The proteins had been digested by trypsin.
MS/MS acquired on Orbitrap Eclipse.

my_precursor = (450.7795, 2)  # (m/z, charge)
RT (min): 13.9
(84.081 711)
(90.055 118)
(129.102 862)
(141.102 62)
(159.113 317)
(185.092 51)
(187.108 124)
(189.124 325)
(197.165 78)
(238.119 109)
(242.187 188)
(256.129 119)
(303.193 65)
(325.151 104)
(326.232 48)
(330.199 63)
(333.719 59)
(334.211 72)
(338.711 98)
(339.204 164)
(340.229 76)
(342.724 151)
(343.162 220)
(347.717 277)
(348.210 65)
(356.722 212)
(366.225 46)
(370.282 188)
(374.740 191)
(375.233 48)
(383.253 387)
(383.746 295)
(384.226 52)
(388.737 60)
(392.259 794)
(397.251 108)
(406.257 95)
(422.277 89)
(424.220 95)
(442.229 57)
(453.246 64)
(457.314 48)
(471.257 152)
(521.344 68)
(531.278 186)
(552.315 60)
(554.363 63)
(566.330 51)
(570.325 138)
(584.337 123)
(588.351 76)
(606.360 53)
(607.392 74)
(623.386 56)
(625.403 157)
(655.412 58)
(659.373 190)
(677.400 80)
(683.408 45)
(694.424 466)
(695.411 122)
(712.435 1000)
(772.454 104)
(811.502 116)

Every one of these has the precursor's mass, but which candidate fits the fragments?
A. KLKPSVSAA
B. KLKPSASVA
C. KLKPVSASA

B, KLKPSASVA. Matched b and y fragment ions: 9 for A, 13 for B and 8 for C.

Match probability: 99%
Peak labels: 712.44 is b7 | 84.08 is immonium K-NH3 | 694.42 is b7-H2O | 189.12 is y2 | 347.72 is b7-H2O++ | 343.16 is int PSAS | 356.72 is b7++ | 659.37 is y7 | 242.19 is b2 | 370.28 is b3 | 531.28 is y6 | 625.40 is b6 | 695.41 is b7-NH3 | 256.13 is int PSA | 90.06 is y1 | 811.50 is b8 | 238.12 is int PSA-H2O | 397.25 is b8-H2O++ | 772.45 is y8 | 406.26 is b8++ | 607.39 is b6-H2O | 348.21 is b7-NH3++ | 554.36 is b5 | 442.23 is int PSASV | 384.23 is int KPSA